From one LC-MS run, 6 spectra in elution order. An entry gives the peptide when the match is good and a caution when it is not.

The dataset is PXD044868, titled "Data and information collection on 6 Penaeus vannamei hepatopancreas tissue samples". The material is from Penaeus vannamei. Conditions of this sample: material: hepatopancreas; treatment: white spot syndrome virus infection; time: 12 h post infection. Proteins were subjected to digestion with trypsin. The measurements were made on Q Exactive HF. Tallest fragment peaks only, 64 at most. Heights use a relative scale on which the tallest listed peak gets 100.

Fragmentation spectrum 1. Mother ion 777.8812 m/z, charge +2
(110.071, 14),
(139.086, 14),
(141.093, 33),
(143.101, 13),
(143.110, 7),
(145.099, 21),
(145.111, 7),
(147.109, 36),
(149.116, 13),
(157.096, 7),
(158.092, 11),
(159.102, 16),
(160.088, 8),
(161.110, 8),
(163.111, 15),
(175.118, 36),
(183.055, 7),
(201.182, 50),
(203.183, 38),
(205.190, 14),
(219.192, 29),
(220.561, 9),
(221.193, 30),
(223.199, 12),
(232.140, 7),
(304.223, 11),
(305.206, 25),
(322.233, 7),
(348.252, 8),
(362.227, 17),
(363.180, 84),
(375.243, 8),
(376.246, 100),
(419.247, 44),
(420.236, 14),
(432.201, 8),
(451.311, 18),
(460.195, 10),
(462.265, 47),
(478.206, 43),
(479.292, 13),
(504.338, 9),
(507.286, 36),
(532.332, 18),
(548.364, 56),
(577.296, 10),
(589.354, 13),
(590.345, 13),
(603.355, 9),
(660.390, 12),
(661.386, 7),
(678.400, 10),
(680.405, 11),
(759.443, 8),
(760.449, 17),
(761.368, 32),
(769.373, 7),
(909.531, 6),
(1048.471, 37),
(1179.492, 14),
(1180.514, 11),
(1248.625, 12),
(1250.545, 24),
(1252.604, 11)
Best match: [+304.2054]-AMPVGTTDN[+0.9840]MGR - near certain
Elemental formula: C56[13C]7H107N18[15N]O22S2
Matched intensity: 30%
Order taken from the database: P3-D8
Annotation:
(110.071, 14) <none>,
(139.086, 14) <none>,
(141.093, 33) <none>,
(143.101, 13) <none>,
(143.110, 7) <none>,
(145.099, 21) <none>,
(145.111, 7) <none>,
(147.109, 36) <none>,
(149.116, 13) <none>,
(157.096, 7) <none>,
(158.092, 11) <y1-NH3>,
(159.102, 16) <none>,
(160.088, 8) <none>,
(161.110, 8) <none>,
(163.111, 15) <none>,
(175.118, 36) <y1>,
(183.055, 7) <none>,
(201.182, 50) <none>,
(203.183, 38) <none>,
(205.190, 14) <none>,
(219.192, 29) <none>,
(220.561, 9) <none>,
(221.193, 30) <none>,
(223.199, 12) <none>,
(232.140, 7) <y2>,
(304.223, 11) <none>,
(305.206, 25) <none>,
(322.233, 7) <none>,
(348.252, 8) <a1>,
(362.227, 17) <none>,
(363.180, 84) <y3>,
(375.243, 8) <none>,
(376.246, 100) <b1>,
(419.247, 44) <none>,
(420.236, 14) <none>,
(432.201, 8) <none>,
(451.311, 18) <none>,
(460.195, 10) <y4-H2O>,
(462.265, 47) <none>,
(478.206, 43) <y4>,
(479.292, 13) <a2>,
(504.338, 9) <none>,
(507.286, 36) <b2>,
(532.332, 18) <none>,
(548.364, 56) <none>,
(577.296, 10) <none>,
(589.354, 13) <none>,
(590.345, 13) <none>,
(603.355, 9) <none>,
(660.390, 12) <none>,
(661.386, 7) <none>,
(678.400, 10) <none>,
(680.405, 11) <none>,
(759.443, 8) <none>,
(760.449, 17) <none>,
(761.368, 32) <none>,
(769.373, 7) <none>,
(909.531, 6) <none>,
(1048.471, 37) <y10>,
(1179.492, 14) <none>,
(1180.514, 11) <none>,
(1248.625, 12) <none>,
(1250.545, 24) <none>,
(1252.604, 11) <none>

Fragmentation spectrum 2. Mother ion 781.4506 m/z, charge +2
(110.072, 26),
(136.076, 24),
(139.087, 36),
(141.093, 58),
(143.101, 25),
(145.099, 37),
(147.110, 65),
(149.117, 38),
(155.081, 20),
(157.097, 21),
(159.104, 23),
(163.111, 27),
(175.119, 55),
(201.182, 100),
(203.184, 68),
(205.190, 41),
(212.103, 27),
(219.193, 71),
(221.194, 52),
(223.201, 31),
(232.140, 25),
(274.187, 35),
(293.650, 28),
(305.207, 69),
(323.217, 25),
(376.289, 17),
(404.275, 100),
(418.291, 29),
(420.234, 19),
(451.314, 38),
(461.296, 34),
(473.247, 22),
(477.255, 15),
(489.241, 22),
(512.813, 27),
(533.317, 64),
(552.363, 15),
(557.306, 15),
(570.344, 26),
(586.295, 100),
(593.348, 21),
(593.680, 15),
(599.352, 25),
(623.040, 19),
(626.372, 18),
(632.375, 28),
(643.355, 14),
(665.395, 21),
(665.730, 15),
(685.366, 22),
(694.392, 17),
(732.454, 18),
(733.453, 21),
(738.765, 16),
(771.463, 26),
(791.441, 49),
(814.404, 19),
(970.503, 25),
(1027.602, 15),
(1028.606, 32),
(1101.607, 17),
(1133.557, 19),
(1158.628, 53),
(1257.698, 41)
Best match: [+304.2054]-VGPVNPPPPEVR - very likely
Elemental formula: C64[13C]7H116N19[15N]O19
Matched intensity: 13%
Order taken from the database: P3-N5, P7-E10
Annotation:
(110.072, 26) <none>,
(136.076, 24) <none>,
(139.087, 36) <none>,
(141.093, 58) <none>,
(143.101, 25) <none>,
(145.099, 37) <none>,
(147.110, 65) <none>,
(149.117, 38) <none>,
(155.081, 20) <none>,
(157.097, 21) <none>,
(159.104, 23) <none>,
(163.111, 27) <none>,
(175.119, 55) <y1>,
(201.182, 100) <none>,
(203.184, 68) <none>,
(205.190, 41) <none>,
(212.103, 27) <none>,
(219.193, 71) <none>,
(221.194, 52) <none>,
(223.201, 31) <none>,
(232.140, 25) <none>,
(274.187, 35) <y2>,
(293.650, 28) <none>,
(305.207, 69) <none>,
(323.217, 25) <none>,
(376.289, 17) <a1>,
(404.275, 100) <none>,
(418.291, 29) <none>,
(420.234, 19) <none>,
(451.314, 38) <none>,
(461.296, 34) <none>,
(473.247, 22) <none>,
(477.255, 15) <none>,
(489.241, 22) <none>,
(512.813, 27) <none>,
(533.317, 64) <none>,
(552.363, 15) <none>,
(557.306, 15) <none>,
(570.344, 26) <none>,
(586.295, 100) <none>,
(593.348, 21) <none>,
(593.680, 15) <none>,
(599.352, 25) <none>,
(623.040, 19) <none>,
(626.372, 18) <none>,
(632.375, 28) <none>,
(643.355, 14) <none>,
(665.395, 21) <none>,
(665.730, 15) <none>,
(685.366, 22) <none>,
(694.392, 17) <y6>,
(732.454, 18) <none>,
(733.453, 21) <none>,
(738.765, 16) <none>,
(771.463, 26) <b5>,
(791.441, 49) <y7>,
(814.404, 19) <none>,
(970.503, 25) <none>,
(1027.602, 15) <none>,
(1028.606, 32) <none>,
(1101.607, 17) <y10>,
(1133.557, 19) <none>,
(1158.628, 53) <y11>,
(1257.698, 41) <none>

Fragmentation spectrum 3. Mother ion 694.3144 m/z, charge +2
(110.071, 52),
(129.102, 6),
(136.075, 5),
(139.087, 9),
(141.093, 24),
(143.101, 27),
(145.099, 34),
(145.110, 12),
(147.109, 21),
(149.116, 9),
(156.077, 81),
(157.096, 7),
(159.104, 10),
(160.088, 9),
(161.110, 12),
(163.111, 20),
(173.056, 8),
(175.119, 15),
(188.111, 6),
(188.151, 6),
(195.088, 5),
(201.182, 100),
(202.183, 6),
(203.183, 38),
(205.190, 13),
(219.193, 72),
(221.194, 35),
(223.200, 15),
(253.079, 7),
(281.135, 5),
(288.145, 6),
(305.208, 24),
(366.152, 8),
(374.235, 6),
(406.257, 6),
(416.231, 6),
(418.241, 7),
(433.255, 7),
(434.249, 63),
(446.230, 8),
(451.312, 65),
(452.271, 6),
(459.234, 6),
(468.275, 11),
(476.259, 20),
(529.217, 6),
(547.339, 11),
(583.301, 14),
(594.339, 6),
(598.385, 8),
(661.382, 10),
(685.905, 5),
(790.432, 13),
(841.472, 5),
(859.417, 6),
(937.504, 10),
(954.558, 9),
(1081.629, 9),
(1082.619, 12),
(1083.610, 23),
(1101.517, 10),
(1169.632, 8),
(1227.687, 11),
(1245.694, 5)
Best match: [+304.2054]-YDFEGQGMH - toss-up
Annotation:
(110.071, 52) <imm. H>,
(129.102, 6) <none>,
(136.075, 5) <imm. Y>,
(139.087, 9) <none>,
(141.093, 24) <none>,
(143.101, 27) <none>,
(145.099, 34) <none>,
(145.110, 12) <none>,
(147.109, 21) <none>,
(149.116, 9) <none>,
(156.077, 81) <y1>,
(157.096, 7) <none>,
(159.104, 10) <none>,
(160.088, 9) <none>,
(161.110, 12) <none>,
(163.111, 20) <none>,
(173.056, 8) <none>,
(175.119, 15) <none>,
(188.111, 6) <none>,
(188.151, 6) <none>,
(195.088, 5) <none>,
(201.182, 100) <none>,
(202.183, 6) <none>,
(203.183, 38) <none>,
(205.190, 13) <none>,
(219.193, 72) <none>,
(221.194, 35) <none>,
(223.200, 15) <none>,
(253.079, 7) <none>,
(281.135, 5) <none>,
(288.145, 6) <none>,
(305.208, 24) <none>,
(366.152, 8) <none>,
(374.235, 6) <none>,
(406.257, 6) <none>,
(416.231, 6) <none>,
(418.241, 7) <none>,
(433.255, 7) <none>,
(434.249, 63) <none>,
(446.230, 8) <none>,
(451.312, 65) <none>,
(452.271, 6) <none>,
(459.234, 6) <none>,
(468.275, 11) <b1>,
(476.259, 20) <none>,
(529.217, 6) <y5>,
(547.339, 11) <none>,
(583.301, 14) <b2>,
(594.339, 6) <none>,
(598.385, 8) <none>,
(661.382, 10) <none>,
(685.905, 5) <none>,
(790.432, 13) <none>,
(841.472, 5) <none>,
(859.417, 6) <b4>,
(937.504, 10) <none>,
(954.558, 9) <none>,
(1081.629, 9) <none>,
(1082.619, 12) <none>,
(1083.610, 23) <none>,
(1101.517, 10) <b7>,
(1169.632, 8) <none>,
(1227.687, 11) <none>,
(1245.694, 5) <none>

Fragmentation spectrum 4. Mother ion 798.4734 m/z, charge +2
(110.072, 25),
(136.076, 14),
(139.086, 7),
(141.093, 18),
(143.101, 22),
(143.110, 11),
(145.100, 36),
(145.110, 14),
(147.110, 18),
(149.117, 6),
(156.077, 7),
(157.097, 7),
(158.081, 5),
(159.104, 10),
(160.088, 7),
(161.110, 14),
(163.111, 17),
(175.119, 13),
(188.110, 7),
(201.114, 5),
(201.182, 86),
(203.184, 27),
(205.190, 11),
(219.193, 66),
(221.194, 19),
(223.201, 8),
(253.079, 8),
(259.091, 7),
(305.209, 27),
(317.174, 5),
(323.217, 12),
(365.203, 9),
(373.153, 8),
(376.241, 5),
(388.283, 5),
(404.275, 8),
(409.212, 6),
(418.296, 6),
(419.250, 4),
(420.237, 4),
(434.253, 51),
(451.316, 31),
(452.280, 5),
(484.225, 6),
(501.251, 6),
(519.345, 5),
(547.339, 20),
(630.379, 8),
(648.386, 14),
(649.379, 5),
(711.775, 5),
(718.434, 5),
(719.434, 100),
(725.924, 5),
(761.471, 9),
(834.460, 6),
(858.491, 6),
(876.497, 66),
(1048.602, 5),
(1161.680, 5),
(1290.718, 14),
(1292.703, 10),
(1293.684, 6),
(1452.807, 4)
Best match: [+304.2054]-ELTLDPGNK[+304.2054] with an M+1 precursor - near certain
Elemental formula: C56[13C]14H119N17[15N]2O22
Matched intensity: 33%
Order taken from the database: P6-N8
Annotation:
(110.072, 25) <none>,
(136.076, 14) <none>,
(139.086, 7) <none>,
(141.093, 18) <none>,
(143.101, 22) <none>,
(143.110, 11) <none>,
(145.100, 36) <none>,
(145.110, 14) <none>,
(147.110, 18) <none>,
(149.117, 6) <none>,
(156.077, 7) <none>,
(157.097, 7) <none>,
(158.081, 5) <none>,
(159.104, 10) <none>,
(160.088, 7) <none>,
(161.110, 14) <none>,
(163.111, 17) <none>,
(175.119, 13) <none>,
(188.110, 7) <none>,
(201.114, 5) <none>,
(201.182, 86) <none>,
(203.184, 27) <none>,
(205.190, 11) <none>,
(219.193, 66) <none>,
(221.194, 19) <none>,
(223.201, 8) <none>,
(253.079, 8) <none>,
(259.091, 7) <none>,
(305.209, 27) <none>,
(317.174, 5) <none>,
(323.217, 12) <none>,
(365.203, 9) <none>,
(373.153, 8) <none>,
(376.241, 5) <none>,
(388.283, 5) <none>,
(404.275, 8) <none>,
(409.212, 6) <none>,
(418.296, 6) <none>,
(419.250, 4) <none>,
(420.237, 4) <none>,
(434.253, 51) <b1>,
(451.316, 31) <y1>,
(452.280, 5) <none>,
(484.225, 6) <none>,
(501.251, 6) <none>,
(519.345, 5) <a2>,
(547.339, 20) <b2>,
(630.379, 8) <b3-H2O>,
(648.386, 14) <b3>,
(649.379, 5) <none>,
(711.775, 5) <none>,
(718.434, 5) <none>,
(719.434, 100) <y4>,
(725.924, 5) <none>,
(761.471, 9) <b4>,
(834.460, 6) <y5>,
(858.491, 6) <b5-H2O>,
(876.497, 66) <b5>,
(1048.602, 5) <y7>,
(1161.680, 5) <y8>,
(1290.718, 14) <none>,
(1292.703, 10) <none>,
(1293.684, 6) <none>,
(1452.807, 4) <none>

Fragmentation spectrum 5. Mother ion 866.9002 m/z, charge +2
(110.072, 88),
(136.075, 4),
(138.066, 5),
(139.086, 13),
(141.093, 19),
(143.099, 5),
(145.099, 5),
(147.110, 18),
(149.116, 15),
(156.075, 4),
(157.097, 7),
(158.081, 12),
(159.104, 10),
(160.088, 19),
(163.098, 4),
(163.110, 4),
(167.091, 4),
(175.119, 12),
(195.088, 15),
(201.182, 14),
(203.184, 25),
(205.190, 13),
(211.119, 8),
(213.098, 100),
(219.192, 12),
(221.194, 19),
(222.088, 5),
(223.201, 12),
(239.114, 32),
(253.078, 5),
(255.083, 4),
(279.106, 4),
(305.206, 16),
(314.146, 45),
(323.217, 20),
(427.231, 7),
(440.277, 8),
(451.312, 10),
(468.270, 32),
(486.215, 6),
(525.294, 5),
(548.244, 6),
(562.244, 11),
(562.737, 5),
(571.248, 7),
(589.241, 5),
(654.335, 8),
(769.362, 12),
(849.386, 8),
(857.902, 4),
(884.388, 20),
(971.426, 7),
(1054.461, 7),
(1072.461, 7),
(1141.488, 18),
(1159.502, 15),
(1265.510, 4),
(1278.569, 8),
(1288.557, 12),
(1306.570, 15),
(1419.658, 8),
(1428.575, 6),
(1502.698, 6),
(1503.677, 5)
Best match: [+304.2054]-YGEDDSTSFITHG - near certain
Elemental formula: C68[13C]7H109N18[15N]O28
Matched intensity: 57%
Order taken from the database: H12-G13
Annotation:
(110.072, 88) <imm. H>,
(136.075, 4) <imm. Y>,
(138.066, 5) <none>,
(139.086, 13) <none>,
(141.093, 19) <none>,
(143.099, 5) <none>,
(145.099, 5) <none>,
(147.110, 18) <none>,
(149.116, 15) <none>,
(156.075, 4) <none>,
(157.097, 7) <none>,
(158.081, 12) <none>,
(159.104, 10) <none>,
(160.088, 19) <none>,
(163.098, 4) <none>,
(163.110, 4) <none>,
(167.091, 4) <none>,
(175.119, 12) <none>,
(195.088, 15) <y2-H2O>,
(201.182, 14) <none>,
(203.184, 25) <none>,
(205.190, 13) <none>,
(211.119, 8) <int. TH-CO>,
(213.098, 100) <y2>,
(219.192, 12) <none>,
(221.194, 19) <none>,
(222.088, 5) <none>,
(223.201, 12) <none>,
(239.114, 32) <int. TH>,
(253.078, 5) <none>,
(255.083, 4) <none>,
(279.106, 4) <none>,
(305.206, 16) <none>,
(314.146, 45) <y3>,
(323.217, 20) <none>,
(427.231, 7) <y4>,
(440.277, 8) <a1>,
(451.312, 10) <none>,
(468.270, 32) <b1>,
(486.215, 6) <none>,
(525.294, 5) <b2>,
(548.244, 6) <none>,
(562.244, 11) <none>,
(562.737, 5) <none>,
(571.248, 7) <none>,
(589.241, 5) <none>,
(654.335, 8) <b3>,
(769.362, 12) <b4>,
(849.386, 8) <none>,
(857.902, 4) <precursor-H2O++>,
(884.388, 20) <b5>,
(971.426, 7) <b6>,
(1054.461, 7) <b7-H2O>,
(1072.461, 7) <b7>,
(1141.488, 18) <b8-H2O>,
(1159.502, 15) <b8>,
(1265.510, 4) <y12>,
(1278.569, 8) <a9>,
(1288.557, 12) <b9-H2O>,
(1306.570, 15) <b9>,
(1419.658, 8) <b10>,
(1428.575, 6) <none>,
(1502.698, 6) <b11-H2O>,
(1503.677, 5) <none>

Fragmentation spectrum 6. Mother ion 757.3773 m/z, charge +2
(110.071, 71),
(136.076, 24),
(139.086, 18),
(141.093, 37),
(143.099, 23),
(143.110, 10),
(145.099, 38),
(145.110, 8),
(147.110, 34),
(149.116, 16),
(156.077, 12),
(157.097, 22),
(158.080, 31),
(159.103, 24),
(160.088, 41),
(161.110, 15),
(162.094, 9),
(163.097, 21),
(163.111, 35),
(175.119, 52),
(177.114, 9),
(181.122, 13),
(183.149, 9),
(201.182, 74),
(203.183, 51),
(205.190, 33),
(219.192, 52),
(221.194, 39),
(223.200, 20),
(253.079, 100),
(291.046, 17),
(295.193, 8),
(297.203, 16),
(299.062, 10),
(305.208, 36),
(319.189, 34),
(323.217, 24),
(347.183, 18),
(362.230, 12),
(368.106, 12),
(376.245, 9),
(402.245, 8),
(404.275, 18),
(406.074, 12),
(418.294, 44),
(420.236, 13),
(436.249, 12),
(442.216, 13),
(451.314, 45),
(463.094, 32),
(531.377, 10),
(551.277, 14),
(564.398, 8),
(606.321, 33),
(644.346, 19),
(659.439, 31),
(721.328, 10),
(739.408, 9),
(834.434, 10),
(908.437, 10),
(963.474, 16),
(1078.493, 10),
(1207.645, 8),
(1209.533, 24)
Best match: [+304.2054]-MDEIDSIGSSR - likely
Annotation:
(110.071, 71) <none>,
(136.076, 24) <none>,
(139.086, 18) <none>,
(141.093, 37) <none>,
(143.099, 23) <none>,
(143.110, 10) <none>,
(145.099, 38) <none>,
(145.110, 8) <none>,
(147.110, 34) <none>,
(149.116, 16) <none>,
(156.077, 12) <none>,
(157.097, 22) <none>,
(158.080, 31) <none>,
(159.103, 24) <none>,
(160.088, 41) <none>,
(161.110, 15) <none>,
(162.094, 9) <none>,
(163.097, 21) <none>,
(163.111, 35) <none>,
(175.119, 52) <y1>,
(177.114, 9) <none>,
(181.122, 13) <none>,
(183.149, 9) <none>,
(201.182, 74) <none>,
(203.183, 51) <none>,
(205.190, 33) <none>,
(219.192, 52) <none>,
(221.194, 39) <none>,
(223.200, 20) <none>,
(253.079, 100) <none>,
(291.046, 17) <none>,
(295.193, 8) <none>,
(297.203, 16) <none>,
(299.062, 10) <none>,
(305.208, 36) <none>,
(319.189, 34) <none>,
(323.217, 24) <none>,
(347.183, 18) <none>,
(362.230, 12) <none>,
(368.106, 12) <none>,
(376.245, 9) <none>,
(402.245, 8) <none>,
(404.275, 18) <none>,
(406.074, 12) <none>,
(418.294, 44) <none>,
(420.236, 13) <none>,
(436.249, 12) <b1>,
(442.216, 13) <none>,
(451.314, 45) <none>,
(463.094, 32) <none>,
(531.377, 10) <none>,
(551.277, 14) <b2>,
(564.398, 8) <none>,
(606.321, 33) <y6>,
(644.346, 19) <none>,
(659.439, 31) <none>,
(721.328, 10) <none>,
(739.408, 9) <none>,
(834.434, 10) <y8>,
(908.437, 10) <b5>,
(963.474, 16) <y9>,
(1078.493, 10) <y10>,
(1207.645, 8) <none>,
(1209.533, 24) <none>